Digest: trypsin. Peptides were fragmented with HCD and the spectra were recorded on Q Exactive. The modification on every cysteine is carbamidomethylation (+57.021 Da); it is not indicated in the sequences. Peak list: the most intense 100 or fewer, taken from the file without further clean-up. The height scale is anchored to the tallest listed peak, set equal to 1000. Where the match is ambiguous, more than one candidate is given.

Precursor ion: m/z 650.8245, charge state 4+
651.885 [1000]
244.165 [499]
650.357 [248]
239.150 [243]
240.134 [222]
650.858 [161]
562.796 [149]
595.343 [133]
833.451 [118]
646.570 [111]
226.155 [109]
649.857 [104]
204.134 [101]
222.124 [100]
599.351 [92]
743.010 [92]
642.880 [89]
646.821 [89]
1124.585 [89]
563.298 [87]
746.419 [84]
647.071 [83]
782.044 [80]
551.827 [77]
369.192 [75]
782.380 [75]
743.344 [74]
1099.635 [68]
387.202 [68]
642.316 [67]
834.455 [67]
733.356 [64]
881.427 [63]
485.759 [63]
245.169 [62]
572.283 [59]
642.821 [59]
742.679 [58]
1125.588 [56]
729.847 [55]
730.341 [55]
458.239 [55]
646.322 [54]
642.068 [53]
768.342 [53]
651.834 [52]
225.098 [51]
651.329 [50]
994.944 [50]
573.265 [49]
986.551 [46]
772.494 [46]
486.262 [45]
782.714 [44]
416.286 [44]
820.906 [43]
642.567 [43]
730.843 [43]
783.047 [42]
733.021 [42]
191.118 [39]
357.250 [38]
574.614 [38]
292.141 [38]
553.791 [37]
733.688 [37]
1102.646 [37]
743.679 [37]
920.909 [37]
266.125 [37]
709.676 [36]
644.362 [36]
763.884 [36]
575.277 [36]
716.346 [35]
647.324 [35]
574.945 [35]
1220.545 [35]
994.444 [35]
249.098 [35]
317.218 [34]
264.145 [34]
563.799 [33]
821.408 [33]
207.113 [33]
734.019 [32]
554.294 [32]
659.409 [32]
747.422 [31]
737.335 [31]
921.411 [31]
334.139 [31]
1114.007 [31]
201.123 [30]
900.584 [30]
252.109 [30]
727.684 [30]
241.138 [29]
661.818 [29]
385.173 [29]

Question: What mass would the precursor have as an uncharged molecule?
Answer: With 1.00728 as the proton mass, (m/z − 1.00728) × 4 = 2599.269 Da.

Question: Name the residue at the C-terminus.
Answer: Lysine (K)

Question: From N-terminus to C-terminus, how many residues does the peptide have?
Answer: The peptide has 23 residues.

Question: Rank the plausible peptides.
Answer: QKFADEQLNHQHPGHSFGANLPK - 99%

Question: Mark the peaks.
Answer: y2 at 244.165; y3 at 357.250; y6 at 599.351; y7 at 746.419; y8 at 833.451; y9++ at 485.759; y11 at 1124.585; y11++ at 562.796; y14++ at 763.884; y15++ at 820.906; y20+++ at 733.021; y21+++ at 782.044; y2-H2O at 226.155; y11-H2O++ at 553.791; b2-H2O at 239.150; b2-NH3 at 240.134; b3-NH3 at 387.202; b4-NH3 at 458.239; b5-H2O at 572.283; b5-NH3 at 573.265; b12-H2O++ at 729.847; b20-NH3++ at 1114.007; precursor-H2O++++ at 646.322; precursor-NH3++++ at 646.570; int HS at 225.098; int NH at 252.109; int HQ at 266.125; int HPG at 292.141; int FAD at 334.139; b2-NH3 isotope at 241.138; y2 isotope at 245.169; y9++ isotope at 486.262; y11-H2O++ isotope at 554.294; y11++ isotope at 563.298; y11++ 2nd isotope at 563.799; precursor-NH3++++ isotope at 646.821; precursor-NH3++++ 2nd isotope at 647.071; precursor-NH3++++ 3rd isotope at 647.324; y20+++ isotope at 733.356; y20+++ 2nd isotope at 733.688; y20+++ 3rd isotope at 734.019; y7 isotope at 747.422; y21+++ isotope at 782.380; y21+++ 2nd isotope at 782.714; y21+++ 3rd isotope at 783.047; y15++ isotope at 821.408; y8 isotope at 834.455; y11 isotope at 1125.588

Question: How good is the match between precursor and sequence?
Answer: The calculated value is m/z 650.8243, and the resulting error is +0.3 ppm.